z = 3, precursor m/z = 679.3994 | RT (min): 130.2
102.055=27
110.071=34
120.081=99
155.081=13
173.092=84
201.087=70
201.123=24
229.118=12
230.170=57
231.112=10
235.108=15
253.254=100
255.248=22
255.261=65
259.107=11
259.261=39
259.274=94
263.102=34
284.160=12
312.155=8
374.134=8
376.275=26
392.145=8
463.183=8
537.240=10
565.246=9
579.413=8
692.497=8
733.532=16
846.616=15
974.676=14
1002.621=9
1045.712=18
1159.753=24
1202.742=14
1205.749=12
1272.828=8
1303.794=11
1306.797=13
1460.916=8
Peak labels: 102.055: E immonium | 120.081: F immonium | 173.092: a2 | 201.087: b2 | 230.170: cleaved tag | 374.134: internal-EFD-18 | 376.275: y1 | 392.145: internal-EFD | 463.183: b4 | 733.532: y2 | 846.616: y3 | 974.676: y4 | 1045.712: y5 | 1159.753: y6 | 1272.828: y7 | 1460.916: y9
Top hit: AEFDLTSLNAQLK[+229.1629]K[+229.1629], probability 99%
PTMs: a TMT 6/10/11-plex tag on K13 and a TMT 6/10/11-plex tag on K14 | Monoisotopic mass: 2035.1719 Da | Cleavages seen: 10 of 13 | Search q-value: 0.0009 | Source protein: C1q domain-containing protein (MGAL_10B068460, A0A8B6BRR3) | Protein positions: 48-61 | Organism: Mytilus galloprovincialis | Order not fixed by the main ion series: A1-E2, F3-D4, T6-S7

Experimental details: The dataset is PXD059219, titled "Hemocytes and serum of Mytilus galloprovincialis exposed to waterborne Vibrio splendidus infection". Sample source (organism): Mytilus galloprovincialis. The proteins were cleaved with trypsin. The instrument was LTQ Orbitrap Elite.